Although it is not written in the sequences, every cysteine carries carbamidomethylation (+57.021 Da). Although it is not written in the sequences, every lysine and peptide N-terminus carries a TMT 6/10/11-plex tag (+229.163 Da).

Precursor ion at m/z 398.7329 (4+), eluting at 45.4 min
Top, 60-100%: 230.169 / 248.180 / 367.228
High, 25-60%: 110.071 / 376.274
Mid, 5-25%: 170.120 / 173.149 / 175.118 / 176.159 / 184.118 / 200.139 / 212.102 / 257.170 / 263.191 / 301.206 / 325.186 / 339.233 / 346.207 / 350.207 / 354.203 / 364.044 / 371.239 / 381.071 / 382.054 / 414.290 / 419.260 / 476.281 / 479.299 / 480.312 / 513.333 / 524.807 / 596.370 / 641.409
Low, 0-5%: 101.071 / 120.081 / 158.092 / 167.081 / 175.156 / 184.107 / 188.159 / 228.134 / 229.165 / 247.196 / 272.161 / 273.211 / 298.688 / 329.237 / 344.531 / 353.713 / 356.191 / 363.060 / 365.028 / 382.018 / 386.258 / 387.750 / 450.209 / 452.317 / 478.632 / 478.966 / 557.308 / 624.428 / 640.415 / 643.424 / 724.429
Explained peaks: y1 +K = 376.274 | y2 +H = 513.333 | y2++ = 257.170 | b1 +H = 367.228 | b1++ = 184.118 | b2 +L = 480.312 | b4++ +PN = 346.207 | y3-CH4SO = 596.370 | y4-CH4SO = 724.429 | a1 = 339.233 | a2 = 452.317 | internal LPN = 325.186 | internal NLQ = 356.191 | Imm-Q = 101.071 | Imm-H = 110.071 | cleaved tag = 230.169
Top hit: HLPNLQM[+15.9949]HK [99%]
Precursor error: -2.8 ppm
Matched intensity: 49%
Measured neutral mass: 1590.902 Da
Residues the ladder does not order: P3-N4, L5-M7

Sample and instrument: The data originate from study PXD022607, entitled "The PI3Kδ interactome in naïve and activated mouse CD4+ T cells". Source organism: Mus musculus. The sample: material: CD4+ T cell blasts; extract: streptavidin affinity purification; mixed: p110δ-AviTag vs control pull-down, unstimulated vs TCR-stimulated. The peptides come from proteins digested with trypsin. Run on Q Exactive Plus, fragmented with HCD.